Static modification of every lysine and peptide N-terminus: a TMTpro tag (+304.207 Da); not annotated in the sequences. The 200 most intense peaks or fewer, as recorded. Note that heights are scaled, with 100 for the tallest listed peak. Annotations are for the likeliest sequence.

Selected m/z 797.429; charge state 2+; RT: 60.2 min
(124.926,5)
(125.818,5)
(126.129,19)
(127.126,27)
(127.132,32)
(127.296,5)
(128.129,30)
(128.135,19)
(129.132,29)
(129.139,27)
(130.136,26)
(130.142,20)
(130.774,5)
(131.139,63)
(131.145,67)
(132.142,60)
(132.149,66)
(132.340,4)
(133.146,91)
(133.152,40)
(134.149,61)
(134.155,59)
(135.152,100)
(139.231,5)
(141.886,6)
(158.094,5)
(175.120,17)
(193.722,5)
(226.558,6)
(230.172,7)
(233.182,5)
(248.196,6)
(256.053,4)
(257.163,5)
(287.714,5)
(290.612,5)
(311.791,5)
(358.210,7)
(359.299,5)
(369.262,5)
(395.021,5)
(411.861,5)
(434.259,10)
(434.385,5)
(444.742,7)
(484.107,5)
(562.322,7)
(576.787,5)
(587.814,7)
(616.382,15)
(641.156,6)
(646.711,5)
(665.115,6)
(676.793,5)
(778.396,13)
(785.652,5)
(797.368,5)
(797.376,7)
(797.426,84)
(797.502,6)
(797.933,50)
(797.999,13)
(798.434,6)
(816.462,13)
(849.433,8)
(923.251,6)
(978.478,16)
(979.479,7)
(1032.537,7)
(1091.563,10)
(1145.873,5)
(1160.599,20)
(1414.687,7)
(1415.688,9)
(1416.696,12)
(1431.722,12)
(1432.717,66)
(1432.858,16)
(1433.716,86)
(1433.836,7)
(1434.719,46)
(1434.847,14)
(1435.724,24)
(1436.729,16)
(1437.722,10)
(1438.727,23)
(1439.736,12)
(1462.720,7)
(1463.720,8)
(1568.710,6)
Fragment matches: 175.120 [y1 +R], 616.382 [y5], 816.462 [y7 +AE], 1032.537 [y9 +SE], 1160.599 [y10 +Q], 434.259 [b1 +E], 562.322 [b2 +Q], 778.396 [b4 +SE], 849.433 [b5 +A], 978.478 [b6 +E], 1091.563 [b7 +L], 158.094 [y1-NH3], 257.163 [y2-NH3], 358.210 [y3-NH3], 797.426 [parent^2], 126.129 [reporter], 127.126 [reporter], 127.132 [reporter], 128.129 [reporter], 128.135 [reporter], 129.132 [reporter], 129.139 [reporter], 130.136 [reporter], 130.142 [reporter], 131.139 [reporter], 131.145 [reporter], 132.142 [reporter], 132.149 [reporter], 133.146 [reporter], 133.152 [reporter], 134.149 [reporter], 134.155 [reporter], 135.152 [reporter], 797.933 [parent^2 13C], 798.434 [parent^2 13C2], 979.479 [b6 13C]
Possible identities:
- EQSEAELQTVR | 0.99
Modified residues: only the fixed ones
From protein: Calcium-binding and coiled-coil domain-containing protein 1 (Calcoco1, Q8CGU1)
Position in protein: 280-290

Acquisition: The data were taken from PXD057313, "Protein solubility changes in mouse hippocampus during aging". The sample comes from Mus musculus. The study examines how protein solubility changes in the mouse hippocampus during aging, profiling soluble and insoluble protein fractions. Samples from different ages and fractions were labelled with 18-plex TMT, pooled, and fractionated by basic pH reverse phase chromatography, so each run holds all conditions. Conditions of this sample: run type: fraction series; material: hippocampus; fraction: 13. Protease for the digest: trypsin. Instrument = Orbitrap Exploris 480; fragmentation = HCD.